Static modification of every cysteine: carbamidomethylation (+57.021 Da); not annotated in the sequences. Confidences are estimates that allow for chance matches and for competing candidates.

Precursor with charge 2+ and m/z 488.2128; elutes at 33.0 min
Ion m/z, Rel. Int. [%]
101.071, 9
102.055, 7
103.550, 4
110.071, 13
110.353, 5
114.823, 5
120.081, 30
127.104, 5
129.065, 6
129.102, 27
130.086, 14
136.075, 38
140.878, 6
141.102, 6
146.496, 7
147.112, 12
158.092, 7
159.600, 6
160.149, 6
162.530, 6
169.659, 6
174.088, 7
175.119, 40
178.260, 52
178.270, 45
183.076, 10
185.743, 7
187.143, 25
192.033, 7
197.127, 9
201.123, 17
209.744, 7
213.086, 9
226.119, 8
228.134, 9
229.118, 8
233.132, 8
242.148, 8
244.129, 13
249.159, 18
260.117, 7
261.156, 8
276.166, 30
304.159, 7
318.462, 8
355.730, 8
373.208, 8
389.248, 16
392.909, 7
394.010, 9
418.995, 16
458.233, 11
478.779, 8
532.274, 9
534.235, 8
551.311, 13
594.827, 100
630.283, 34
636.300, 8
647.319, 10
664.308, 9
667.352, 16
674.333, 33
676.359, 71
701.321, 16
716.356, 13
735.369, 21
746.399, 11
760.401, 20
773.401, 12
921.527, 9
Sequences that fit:
#1 [-17.0265]-QAEDCITR	very likely
Modifications: cyclisation to pyroglutamate on the N-terminus
Formula: C38H62N12O16S
Theoretical neutral mass: 974.4127 Da
Share of listed intensity explained: 12%
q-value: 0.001
Peak annotations:
101.07	imm Q
102.06	imm E
158.09	y(1)-NH3
175.12	y(1)
183.08	b(2)
276.17	y(2)
389.25	y(3)
664.31	y(5)

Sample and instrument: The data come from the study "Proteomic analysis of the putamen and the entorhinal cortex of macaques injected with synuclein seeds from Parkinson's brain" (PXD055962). The protease used was trypsin. The fragmentation method was HCD, and the measurements were made on Orbitrap Fusion Lumos.